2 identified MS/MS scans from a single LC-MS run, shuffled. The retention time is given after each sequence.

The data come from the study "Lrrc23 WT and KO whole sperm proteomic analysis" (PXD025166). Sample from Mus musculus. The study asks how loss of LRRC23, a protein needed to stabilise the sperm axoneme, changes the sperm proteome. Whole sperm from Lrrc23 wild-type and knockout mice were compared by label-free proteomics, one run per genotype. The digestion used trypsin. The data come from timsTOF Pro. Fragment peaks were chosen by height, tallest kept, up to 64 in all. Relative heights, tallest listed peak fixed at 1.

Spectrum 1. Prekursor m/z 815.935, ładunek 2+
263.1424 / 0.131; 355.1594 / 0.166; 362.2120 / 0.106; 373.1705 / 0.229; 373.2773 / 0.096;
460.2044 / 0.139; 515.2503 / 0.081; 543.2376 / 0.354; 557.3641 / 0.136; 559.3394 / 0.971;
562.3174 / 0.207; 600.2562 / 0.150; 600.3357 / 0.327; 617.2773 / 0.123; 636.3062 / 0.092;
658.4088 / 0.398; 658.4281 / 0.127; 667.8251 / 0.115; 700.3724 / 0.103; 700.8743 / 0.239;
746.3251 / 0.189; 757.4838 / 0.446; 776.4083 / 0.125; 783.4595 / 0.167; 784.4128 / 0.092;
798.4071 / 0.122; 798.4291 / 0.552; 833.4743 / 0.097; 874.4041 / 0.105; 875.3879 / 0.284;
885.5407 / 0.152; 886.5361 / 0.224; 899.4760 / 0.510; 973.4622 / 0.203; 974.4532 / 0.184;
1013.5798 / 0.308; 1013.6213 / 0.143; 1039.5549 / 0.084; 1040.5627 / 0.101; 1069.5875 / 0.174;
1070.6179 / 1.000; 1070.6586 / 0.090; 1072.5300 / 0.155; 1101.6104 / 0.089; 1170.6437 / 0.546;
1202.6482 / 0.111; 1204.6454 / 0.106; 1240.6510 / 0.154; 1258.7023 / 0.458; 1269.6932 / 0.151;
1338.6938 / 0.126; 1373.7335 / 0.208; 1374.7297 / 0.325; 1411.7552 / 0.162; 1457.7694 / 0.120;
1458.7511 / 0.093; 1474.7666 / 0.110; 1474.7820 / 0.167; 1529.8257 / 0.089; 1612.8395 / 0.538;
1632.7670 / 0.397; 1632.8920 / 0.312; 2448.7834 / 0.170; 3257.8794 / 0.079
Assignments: {"373.2773": "y3", "559.3394": "y5", "658.4088": "y6", "757.4838": "y7", "885.5407": "y8", "1013.5798": "y9", "1070.6179": "y10", "1258.7023": "y12", "1373.7335": "y13", "1474.7820": "y14", "373.1705": "b3", "460.2044": "b4", "746.3251": "b7", "874.4041": "b8", "973.4622": "b9", "1072.5300": "b10", "1457.7694": "y14-NH3", "355.1594": "b3-H2O", "543.2376": "b5-H2O", "600.2562": "b6-H2O", "1374.7297": "y13 isotope"}
Possible identities:
1. [+57.0215]-VTDSTGQQVVGELLK, 90%
Eluted at 12.0 min

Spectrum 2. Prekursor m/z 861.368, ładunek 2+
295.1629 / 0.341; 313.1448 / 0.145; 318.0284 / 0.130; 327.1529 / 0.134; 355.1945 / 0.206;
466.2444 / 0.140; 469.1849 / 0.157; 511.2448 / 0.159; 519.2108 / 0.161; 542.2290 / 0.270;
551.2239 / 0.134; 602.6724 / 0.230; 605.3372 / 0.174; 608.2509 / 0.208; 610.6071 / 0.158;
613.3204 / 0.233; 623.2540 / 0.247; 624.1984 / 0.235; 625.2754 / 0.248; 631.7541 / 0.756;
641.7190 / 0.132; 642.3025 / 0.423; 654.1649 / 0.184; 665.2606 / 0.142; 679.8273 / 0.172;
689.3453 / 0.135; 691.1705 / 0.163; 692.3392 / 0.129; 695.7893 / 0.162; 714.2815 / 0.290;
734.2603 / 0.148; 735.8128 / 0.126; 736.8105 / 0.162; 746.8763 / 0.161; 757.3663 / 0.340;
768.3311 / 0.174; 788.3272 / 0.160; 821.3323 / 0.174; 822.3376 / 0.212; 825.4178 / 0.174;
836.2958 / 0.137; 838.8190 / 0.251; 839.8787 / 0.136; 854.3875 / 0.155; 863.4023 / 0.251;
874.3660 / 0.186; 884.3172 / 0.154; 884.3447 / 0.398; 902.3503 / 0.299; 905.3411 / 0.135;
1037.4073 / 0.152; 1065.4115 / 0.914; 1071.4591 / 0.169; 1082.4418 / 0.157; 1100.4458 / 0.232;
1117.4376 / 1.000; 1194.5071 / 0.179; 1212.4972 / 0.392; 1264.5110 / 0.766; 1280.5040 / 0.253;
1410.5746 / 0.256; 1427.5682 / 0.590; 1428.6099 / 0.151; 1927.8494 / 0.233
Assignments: {"295.1629": "y2", "692.3392": "y5", "313.1448": "b3", "511.2448": "b5", "642.3025": "b6", "1117.4376": "b11", "1280.5040": "b12", "1427.5682": "b13", "625.2754": "b6-NH3", "1410.5746": "b13-NH3"}
Possible identities:
1. NTPPTMDTDGSYFLY, 99%
Eluted at 14.4 min